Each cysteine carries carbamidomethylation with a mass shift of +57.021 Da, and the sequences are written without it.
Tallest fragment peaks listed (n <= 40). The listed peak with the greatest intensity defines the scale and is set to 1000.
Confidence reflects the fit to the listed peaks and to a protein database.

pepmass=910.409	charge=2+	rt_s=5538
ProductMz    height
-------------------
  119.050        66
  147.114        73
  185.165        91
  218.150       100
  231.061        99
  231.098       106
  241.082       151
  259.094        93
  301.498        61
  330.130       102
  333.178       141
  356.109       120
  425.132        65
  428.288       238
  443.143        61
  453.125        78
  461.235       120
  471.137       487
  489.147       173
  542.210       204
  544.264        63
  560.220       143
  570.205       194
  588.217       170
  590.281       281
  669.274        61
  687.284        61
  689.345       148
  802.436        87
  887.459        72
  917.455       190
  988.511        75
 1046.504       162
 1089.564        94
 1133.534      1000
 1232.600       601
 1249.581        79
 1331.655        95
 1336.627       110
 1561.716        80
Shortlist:
  EEDDVVSEDLVEQDAK (almost certain)
PTMs: none | Formula: C74H118N18O35 | Calculated monoisotopic mass: 1818.8007 Da | Explained intensity: 79%
Annotation: y1 = 147.114, y2 = 218.150, int. DD = 231.061, a2 = 231.098, b2-H2O = 241.082, b2 = 259.094, int. DDV = 330.130, y3 = 333.178, b3-H2O = 356.109, y4 = 461.235, b4-H2O = 471.137, b4 = 489.147, a5 = 560.220, b5-H2O = 570.205, b5 = 588.217, y5 = 590.281, b6-H2O = 669.274, b6 = 687.284, y6 = 689.345, y7 = 802.436, y8 = 917.455, y9 = 1046.504, y10 = 1133.534, y11 = 1232.600, y12 = 1331.655, y14 = 1561.716

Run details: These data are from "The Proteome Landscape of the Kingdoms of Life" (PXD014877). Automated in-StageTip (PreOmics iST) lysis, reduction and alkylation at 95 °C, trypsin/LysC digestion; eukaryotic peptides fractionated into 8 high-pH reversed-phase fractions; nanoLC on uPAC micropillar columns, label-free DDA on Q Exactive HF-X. Sample conditions: organism: Gallus gallus; fraction: high-pH fraction 7. The digesting enzyme was trypsin. The fragmentation method was HCD.